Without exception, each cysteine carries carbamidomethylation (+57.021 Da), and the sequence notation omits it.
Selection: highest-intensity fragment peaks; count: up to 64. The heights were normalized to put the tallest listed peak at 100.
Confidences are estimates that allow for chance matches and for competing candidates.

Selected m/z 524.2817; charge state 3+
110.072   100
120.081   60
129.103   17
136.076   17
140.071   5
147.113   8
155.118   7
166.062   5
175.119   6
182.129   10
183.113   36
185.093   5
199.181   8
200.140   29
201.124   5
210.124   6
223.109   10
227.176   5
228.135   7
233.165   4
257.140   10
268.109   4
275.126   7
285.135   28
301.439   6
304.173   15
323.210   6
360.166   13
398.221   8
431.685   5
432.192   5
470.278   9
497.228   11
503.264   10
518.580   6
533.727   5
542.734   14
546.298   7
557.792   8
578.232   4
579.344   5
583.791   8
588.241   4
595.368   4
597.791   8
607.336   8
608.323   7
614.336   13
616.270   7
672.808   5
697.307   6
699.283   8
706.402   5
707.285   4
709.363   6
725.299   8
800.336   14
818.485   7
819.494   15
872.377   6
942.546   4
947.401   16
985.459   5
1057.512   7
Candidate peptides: {"ETIIM(ox)THILPCVK": "90%"}
Modifications: oxidation on M5
Calculated monoisotopic mass: 1569.8259 Da
Matched intensity: 22%
Cleavages seen: 4 of 12
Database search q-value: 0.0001
Precursor neutral mass: 1569.823 Da
Residues the ladder does not order: E1-I3, M5-L9, P10-V12
Matched peaks: 147.113 y1; 503.264 y4; 557.792 y9^2; 614.336 y10^2; 129.103 y1-H2O; 110.072 imm H

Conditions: Species: Danio rerio. Sample details: material: gastrointestinal tract. The digest was prepared with trypsin. Measured on Q Exactive HF (HCD).